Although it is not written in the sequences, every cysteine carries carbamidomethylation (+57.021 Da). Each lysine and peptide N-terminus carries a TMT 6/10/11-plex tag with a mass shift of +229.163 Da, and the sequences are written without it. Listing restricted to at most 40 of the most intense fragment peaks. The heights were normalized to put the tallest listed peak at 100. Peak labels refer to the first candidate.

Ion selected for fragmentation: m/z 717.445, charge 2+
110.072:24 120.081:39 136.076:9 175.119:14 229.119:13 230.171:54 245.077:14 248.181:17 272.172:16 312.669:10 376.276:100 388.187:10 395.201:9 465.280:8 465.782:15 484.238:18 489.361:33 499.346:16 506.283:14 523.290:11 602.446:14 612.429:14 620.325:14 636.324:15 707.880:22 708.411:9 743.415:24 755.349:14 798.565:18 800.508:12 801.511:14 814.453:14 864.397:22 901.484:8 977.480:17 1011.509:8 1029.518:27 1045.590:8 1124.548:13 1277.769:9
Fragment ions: [(376.276, "y1"), (230.171, "whole tag"), (489.361, "y2"), (798.565, "y5"), (636.324, "b4"), (602.446, "y3")]
Peptide call: SMSTPVILK, confident
Modified residues: only the fixed ones
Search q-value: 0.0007
Source protein: Acyl-CoA thioesterase 9 (Acot9, F7ETS0)
Residues: 430-438
Precursor neutral mass: 1432.875 Da

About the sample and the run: The analysed material came from Rattus norvegicus. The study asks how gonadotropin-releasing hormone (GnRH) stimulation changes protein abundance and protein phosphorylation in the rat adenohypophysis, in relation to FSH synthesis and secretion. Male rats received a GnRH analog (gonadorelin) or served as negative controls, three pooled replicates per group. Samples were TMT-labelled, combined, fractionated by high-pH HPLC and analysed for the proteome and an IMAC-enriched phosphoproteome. Sample details: material: adenohypophysis; multiplexed conditions: negative control and GnRH (gonadorelin) treated. Peptides were produced with trypsin as the protease. Instrument: Q Exactive HF (fragmentation by HCD).